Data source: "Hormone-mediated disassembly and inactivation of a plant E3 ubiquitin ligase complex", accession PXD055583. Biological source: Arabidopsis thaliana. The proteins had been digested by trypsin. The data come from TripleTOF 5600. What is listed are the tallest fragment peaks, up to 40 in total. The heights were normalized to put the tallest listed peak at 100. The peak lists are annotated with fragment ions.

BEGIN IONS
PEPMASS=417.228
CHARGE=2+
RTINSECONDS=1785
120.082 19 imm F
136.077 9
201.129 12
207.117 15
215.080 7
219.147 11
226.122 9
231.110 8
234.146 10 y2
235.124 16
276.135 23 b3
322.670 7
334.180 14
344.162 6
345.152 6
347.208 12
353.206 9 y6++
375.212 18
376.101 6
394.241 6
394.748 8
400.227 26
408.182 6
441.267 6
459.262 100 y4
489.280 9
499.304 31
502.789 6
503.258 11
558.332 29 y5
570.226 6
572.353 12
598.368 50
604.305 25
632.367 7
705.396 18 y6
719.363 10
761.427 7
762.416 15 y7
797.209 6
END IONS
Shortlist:
1. AGFVPQSK (0.98)
PTMs: none | Molecular formula: C38H60N10O11 | Calculated monoisotopic mass: 832.4443 Da | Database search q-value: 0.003 | Observed mass: 832.441 Da